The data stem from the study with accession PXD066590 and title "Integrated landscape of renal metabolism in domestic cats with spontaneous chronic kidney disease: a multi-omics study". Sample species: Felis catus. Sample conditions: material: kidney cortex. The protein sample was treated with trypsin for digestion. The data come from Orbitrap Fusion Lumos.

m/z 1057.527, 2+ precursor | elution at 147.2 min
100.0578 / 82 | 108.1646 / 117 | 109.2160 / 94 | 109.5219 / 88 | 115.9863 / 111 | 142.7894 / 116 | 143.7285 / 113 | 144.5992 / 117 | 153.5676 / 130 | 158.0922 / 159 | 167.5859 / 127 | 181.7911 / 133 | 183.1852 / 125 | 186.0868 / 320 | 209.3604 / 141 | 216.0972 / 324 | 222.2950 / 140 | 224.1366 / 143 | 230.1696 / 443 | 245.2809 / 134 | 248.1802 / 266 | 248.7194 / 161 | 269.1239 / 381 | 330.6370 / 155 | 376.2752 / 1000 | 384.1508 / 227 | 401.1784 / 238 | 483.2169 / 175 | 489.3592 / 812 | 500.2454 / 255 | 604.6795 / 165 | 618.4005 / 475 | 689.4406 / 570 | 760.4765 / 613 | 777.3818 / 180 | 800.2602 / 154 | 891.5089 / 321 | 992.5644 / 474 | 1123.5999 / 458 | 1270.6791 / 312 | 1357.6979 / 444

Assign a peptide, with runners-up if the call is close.
NATNVEQSFMTMAAEIK[TMT6plex]
Reliability: 99%
Runners-up: none close

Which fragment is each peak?
376.2752  y1
489.3592  y2
618.4005  y3
689.4406  y4
760.4765  y5
891.5089  y6
992.5644  y7
1123.5999  y8
1270.6791  y9
1357.6979  y10
186.0868  b2
401.1784  b4
500.2454  b5
269.1239  b3-H2O
384.1508  b4-NH3
483.2169  b5-NH3
158.0922  a2
216.0972  internal TN
230.1696  tag ion